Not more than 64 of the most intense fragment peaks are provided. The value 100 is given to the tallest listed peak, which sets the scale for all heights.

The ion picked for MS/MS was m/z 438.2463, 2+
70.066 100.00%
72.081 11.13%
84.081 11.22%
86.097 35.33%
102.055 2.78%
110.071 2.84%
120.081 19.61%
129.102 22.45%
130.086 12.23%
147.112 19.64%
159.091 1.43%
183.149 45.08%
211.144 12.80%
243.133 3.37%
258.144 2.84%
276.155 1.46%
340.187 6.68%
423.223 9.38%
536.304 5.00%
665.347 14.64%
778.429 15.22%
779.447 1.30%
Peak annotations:
147.112	y1 +K
276.155	y2 +E
423.223	y3 +F
536.304	y4 +I
665.347	y5 +E
778.429	y6 +L
211.144	b2 +PL
340.187	b3 +E
129.102	y1-H2O
130.086	y1-NH3
258.144	y2-H2O
183.149	a2
243.133	int LE
70.066	Imm-P
84.081	Imm-K-NH3
86.097	Imm-L/I
102.055	Imm-E
120.081	Imm-F
Match: PLEIFEK - 0.50; or PLELFEK - 0.50
I/L variants: identical fragment masses.
Neutral mass: 874.478 Da

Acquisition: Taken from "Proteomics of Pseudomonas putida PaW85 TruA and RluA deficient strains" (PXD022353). The specimen is from Pseudomonas putida KT2440. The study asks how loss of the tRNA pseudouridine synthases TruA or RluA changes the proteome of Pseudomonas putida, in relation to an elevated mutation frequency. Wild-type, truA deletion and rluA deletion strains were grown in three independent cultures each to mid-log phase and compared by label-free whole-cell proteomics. Recorded for this sample: strain: PaW85 (KT2440 isogenic); material: whole cells; genotype: rluA deletion; medium: M9 glucose + casamino acids; time: mid-log phase. Protease used: trypsin. MS instrument: LTQ Orbitrap XL.